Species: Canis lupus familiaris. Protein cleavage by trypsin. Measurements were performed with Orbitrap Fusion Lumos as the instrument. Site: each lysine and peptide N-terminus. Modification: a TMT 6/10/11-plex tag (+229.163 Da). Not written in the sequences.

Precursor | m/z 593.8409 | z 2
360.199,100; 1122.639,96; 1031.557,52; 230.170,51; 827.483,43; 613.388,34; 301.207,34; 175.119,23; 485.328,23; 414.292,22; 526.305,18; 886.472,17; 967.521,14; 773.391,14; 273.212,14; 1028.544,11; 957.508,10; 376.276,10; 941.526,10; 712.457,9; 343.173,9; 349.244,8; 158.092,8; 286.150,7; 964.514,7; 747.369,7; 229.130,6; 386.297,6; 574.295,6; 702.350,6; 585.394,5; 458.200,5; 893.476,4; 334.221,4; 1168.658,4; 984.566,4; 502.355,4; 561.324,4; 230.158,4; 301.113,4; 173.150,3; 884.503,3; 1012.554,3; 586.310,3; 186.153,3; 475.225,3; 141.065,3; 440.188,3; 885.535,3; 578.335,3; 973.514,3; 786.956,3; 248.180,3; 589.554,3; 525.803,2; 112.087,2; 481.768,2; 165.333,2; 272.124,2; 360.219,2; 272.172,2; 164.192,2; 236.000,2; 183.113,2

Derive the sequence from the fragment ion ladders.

For precursor m/z 593.8409 and charge 2+: neutral mass 1185.667 Da.

The y-ion series, read from the C-terminus, with a start of 19.018 (water plus a proton):
y1 175.119: +156.101 = R
y ion 360.199: +185.080 = a mass that would fit A + N, or G + Q
y ion 475.225: +115.026 = D
y ion 574.295: +99.070 = V
y ion 702.350: +128.055 = Q
y ion 773.391: +71.041 = A
y ion 886.472: +113.081 = L/I
Delta mass, final y ion to intact peptide (MH+): 300.20 = A with the terminal +229.16

b ions read from the N-terminal end; the starting point is a proton (1.007):
b1 301.207: +300.200 = A with the terminal +229.16
b2 414.292: +113.085 = L/I
b3 485.328: +71.036 = A
b4 613.388: +128.060 = Q
b5 712.457: +99.069 = V
b6 827.483: +115.026 = D
b7 884.503: +57.020 = G
b8 941.526: +57.023 = G
b9 1012.554: +71.028 = A
How far from the last b ion to MH+ minus water? 156.11 = R

Match = ALAQVDGGAR, mass (calc.) = 1185.667 Da. Note that the steps do not separate L from I.

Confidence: 0.99
Fragment assignments: 175.119 y1+, 360.199 y4+, 475.225 y5+, 574.295 y6+, 702.350 y7+, 773.391 y8+, 886.472 y9+, 301.207 b1+, 414.292 b2+, 485.328 b3+, 613.388 b4+, 712.457 b5+, 827.483 b6+, 884.503 b7+, 941.526 b8+, 1012.554 b9+, 158.092 y1-NH3+, 229.130 y2-NH3+, 286.150 y3-NH3+, 343.173 y4-NH3+, 458.200 y5-NH3+, 273.212 a1+, 386.297 a2+, 585.394 a4+, 984.566 a9+, 272.124 internal VDG, 301.113 internal DGGA, 112.087 R-NH3 immonium, 230.170 cleaved tag